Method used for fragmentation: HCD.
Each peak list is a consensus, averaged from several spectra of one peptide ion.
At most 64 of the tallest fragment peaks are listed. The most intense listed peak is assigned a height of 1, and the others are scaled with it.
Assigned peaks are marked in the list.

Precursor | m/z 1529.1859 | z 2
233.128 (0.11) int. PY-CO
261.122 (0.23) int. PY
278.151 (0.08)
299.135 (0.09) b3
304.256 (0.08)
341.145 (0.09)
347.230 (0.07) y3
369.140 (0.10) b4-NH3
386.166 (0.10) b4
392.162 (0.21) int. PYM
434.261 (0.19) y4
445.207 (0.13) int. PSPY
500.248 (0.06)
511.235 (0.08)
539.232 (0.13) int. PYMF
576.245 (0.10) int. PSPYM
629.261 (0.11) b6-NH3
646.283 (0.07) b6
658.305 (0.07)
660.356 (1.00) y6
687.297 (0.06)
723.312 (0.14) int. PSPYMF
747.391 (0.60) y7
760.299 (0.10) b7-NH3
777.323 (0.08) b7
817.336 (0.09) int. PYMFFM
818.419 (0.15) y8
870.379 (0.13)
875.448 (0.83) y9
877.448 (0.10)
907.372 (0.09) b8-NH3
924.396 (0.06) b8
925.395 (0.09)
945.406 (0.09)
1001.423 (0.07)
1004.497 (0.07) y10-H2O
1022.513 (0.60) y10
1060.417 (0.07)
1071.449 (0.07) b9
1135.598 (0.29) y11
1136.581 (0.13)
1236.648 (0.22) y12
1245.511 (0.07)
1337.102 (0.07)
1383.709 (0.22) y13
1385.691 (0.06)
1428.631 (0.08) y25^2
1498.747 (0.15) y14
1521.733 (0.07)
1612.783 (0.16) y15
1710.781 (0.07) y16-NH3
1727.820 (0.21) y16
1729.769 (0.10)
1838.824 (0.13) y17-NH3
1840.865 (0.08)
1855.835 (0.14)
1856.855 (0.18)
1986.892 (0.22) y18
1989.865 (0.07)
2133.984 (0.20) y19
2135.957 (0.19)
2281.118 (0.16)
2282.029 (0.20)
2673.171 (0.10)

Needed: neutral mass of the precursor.
3056.357 Da, which is the difference m/z − 1.00728 multiplied by 2.

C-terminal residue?
Lysine, i.e. K.

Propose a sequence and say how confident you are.
SNPSPYMFFMQDNDFTLFGASPESSLK (99%)

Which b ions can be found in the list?
b3, b4, b6, b7, b8 and b9.

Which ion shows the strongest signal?
Peak m/z 660.356 -> y6: the last 6 residues (PESSLK), charge 1+.